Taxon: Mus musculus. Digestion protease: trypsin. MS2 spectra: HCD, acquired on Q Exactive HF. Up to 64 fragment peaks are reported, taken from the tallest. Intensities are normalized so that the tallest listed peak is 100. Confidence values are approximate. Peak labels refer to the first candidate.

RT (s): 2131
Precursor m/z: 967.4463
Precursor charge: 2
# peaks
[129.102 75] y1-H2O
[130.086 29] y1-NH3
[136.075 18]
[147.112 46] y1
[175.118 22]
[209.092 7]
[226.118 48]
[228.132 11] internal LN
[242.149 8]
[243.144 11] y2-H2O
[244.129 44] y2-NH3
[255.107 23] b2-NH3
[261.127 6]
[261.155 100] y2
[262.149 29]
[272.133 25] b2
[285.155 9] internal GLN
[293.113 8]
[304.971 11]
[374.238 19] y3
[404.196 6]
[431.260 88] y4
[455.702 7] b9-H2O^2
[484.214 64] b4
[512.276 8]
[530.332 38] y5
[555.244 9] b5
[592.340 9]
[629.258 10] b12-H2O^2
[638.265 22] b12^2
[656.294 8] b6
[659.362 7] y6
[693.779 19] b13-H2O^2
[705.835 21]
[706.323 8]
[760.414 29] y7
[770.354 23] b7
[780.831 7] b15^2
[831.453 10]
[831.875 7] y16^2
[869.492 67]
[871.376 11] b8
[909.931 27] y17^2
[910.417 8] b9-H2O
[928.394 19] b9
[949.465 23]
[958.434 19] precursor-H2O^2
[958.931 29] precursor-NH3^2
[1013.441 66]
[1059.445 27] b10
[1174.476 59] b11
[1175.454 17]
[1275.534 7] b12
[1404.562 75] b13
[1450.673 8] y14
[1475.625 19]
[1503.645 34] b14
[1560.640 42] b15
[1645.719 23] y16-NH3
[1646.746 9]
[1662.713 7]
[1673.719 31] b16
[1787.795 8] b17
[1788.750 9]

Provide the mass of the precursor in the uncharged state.
It comes to 1932.878 Da, via (m/z − 1.00728) × 2.

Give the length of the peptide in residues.
It contains 18 residues.

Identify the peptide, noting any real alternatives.
DRPDATNTGMDTEVGLNK (99%)

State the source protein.
Telomeric repeat-binding factor 1 (Terf1, P70371), residues 263 to 280.